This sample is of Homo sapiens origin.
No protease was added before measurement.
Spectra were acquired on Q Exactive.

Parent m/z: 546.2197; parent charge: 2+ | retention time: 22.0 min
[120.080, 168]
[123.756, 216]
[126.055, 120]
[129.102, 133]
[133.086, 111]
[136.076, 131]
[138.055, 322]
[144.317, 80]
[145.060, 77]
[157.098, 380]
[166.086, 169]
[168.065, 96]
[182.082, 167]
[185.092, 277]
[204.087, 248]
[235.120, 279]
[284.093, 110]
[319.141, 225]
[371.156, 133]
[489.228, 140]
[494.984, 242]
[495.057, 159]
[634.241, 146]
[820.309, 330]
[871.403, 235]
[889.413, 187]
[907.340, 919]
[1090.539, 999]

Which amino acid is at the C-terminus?
It is tyrosine (Y).

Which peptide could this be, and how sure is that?
SPSGEADEHY
Probability correct: 0.99

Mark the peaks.
136.076: Imm-Y | 157.098: a2 | 182.082: y1 | 185.092: b2 | 319.141: y2 | 371.156: int PSGE | 634.241: y5 | 820.309: y7 | 907.340: y8

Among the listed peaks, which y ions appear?
y1, y2, y5, y7 and y8.

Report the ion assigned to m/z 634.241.
The identity of the m/z 634.241 peak is y5: the last 5 residues (ADEHY), charge 1+.